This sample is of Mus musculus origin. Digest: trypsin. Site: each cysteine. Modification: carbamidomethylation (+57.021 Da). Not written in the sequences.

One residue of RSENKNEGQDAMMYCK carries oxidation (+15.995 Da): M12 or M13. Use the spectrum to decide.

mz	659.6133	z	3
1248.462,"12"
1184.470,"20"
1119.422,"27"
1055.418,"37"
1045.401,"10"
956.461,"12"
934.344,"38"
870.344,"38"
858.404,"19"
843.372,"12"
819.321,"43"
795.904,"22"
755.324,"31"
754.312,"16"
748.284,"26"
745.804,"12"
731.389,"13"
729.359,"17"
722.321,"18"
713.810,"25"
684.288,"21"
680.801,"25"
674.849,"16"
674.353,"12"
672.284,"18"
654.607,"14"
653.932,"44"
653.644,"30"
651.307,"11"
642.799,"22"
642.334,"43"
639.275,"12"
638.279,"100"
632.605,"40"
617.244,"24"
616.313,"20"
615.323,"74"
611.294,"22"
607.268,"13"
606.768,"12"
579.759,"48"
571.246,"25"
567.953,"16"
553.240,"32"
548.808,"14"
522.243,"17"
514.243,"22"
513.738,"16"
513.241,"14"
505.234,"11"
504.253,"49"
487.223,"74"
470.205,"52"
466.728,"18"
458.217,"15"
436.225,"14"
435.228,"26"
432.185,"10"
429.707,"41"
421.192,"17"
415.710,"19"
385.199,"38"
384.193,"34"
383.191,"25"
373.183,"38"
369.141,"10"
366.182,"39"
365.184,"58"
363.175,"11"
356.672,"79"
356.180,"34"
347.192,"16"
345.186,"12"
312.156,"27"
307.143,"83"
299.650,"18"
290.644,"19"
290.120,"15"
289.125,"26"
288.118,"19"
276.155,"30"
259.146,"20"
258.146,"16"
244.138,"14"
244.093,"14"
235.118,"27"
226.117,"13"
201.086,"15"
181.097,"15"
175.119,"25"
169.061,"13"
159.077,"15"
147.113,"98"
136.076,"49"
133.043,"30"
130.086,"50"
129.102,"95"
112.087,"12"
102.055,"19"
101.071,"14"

A modification at M13 accounts for y4 at 617.244 and b12++ at 680.801, whereas one at M12 does not. The peptide is RSENKNEGQDAMM(ox)YCK; the site is M13.

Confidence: 0.98
Ion assignments:
101.071  imm Q
102.055  imm E
112.087  imm R-NH3
129.102  y1-H2O
130.086  y1-NH3
133.043  imm C(cam)
136.076  imm Y
147.113  y1
244.093  internal-EN
244.138  b2
290.120  y2-NH3
299.650  b5-NH3++
307.143  y2
345.186  a3
356.180  b6-H2O++
356.672  b6-NH3++
365.184  b6++
373.183  b3
421.192  b7-NH3++
429.707  b7++
458.217  b8++
470.205  y3
487.223  b4
513.241  b9-H2O++
513.738  b9-NH3++
522.243  b9++
553.240  y4-CH4SO
571.246  b10-NH3++
579.759  b10++
606.768  b11-NH3++
607.268  b11-NH3++ isotope
615.323  b5
617.244  y4
638.279  prec-CH4SO+++
653.932  prec-NH3+++
672.284  b12-NH3++
680.801  b12++
713.810  y12-CH4SO++
729.359  b6
745.804  y12++
748.284  y5
754.312  b13++
755.324  y6-CH4SO
819.321  y6
858.404  b7
870.344  y7-CH4SO
934.344  y7
1055.418  y9-CH4SO
1119.422  y9
1184.470  y10-CH4SO
1248.462  y10